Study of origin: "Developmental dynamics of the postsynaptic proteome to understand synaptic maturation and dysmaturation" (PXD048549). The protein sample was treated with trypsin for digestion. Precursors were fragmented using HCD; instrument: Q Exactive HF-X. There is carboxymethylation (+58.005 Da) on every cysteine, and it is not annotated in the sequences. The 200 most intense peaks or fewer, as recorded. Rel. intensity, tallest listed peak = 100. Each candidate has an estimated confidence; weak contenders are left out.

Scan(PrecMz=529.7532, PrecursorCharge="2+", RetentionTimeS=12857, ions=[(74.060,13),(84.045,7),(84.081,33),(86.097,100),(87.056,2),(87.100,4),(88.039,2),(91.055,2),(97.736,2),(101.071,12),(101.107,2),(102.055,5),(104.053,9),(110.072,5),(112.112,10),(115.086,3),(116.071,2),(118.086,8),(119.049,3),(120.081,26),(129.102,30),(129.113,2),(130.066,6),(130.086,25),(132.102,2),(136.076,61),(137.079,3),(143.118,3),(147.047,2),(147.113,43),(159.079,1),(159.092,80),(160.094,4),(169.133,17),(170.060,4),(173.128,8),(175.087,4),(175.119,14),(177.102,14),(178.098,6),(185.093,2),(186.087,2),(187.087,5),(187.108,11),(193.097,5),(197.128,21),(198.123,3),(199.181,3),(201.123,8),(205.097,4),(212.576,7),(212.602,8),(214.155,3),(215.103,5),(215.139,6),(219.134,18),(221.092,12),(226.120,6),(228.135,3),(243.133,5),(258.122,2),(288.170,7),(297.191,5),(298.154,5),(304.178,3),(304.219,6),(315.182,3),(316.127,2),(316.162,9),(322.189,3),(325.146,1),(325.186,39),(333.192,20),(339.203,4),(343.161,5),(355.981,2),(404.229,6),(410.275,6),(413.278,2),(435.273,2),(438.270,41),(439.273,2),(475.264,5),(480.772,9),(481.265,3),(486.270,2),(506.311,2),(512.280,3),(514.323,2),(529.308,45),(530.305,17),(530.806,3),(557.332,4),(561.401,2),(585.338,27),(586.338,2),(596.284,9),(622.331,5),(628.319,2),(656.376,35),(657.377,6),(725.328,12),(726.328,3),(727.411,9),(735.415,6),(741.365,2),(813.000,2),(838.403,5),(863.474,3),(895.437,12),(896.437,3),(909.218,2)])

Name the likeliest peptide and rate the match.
{"YGLECLFR": "very high"}

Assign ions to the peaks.
175.119 is y1 +R, 322.189 is y2 +F, 435.273 is y3 +L, 596.284 is y4 +C, 725.328 is y5 +E, 838.403 is y6 +L, 895.437 is y7 +G, 221.092 is b2 +YG, 304.178 is y2-H2O, 316.162 is b3-H2O, 193.097 is a2, 84.045 is imm E-H2O, 86.097 is imm L/I, 102.055 is imm E, 120.081 is imm F, 129.113 is imm R, 136.076 is imm Y, 87.100 is imm L/I isotope, 137.079 is imm Y isotope, 726.328 is y5 isotope, 896.437 is y7 isotope

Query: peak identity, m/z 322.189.
m/z: 322.189 | Ion: y2 | Description: the last 2 residues (FR), charge 1+

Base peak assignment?
mz=86.097; ion=imm L/I; description=the immonium ion of leucine or isoleucine

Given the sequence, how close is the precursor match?
Expected m/z 529.7524; deviation +1.5 ppm.

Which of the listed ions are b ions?
b2.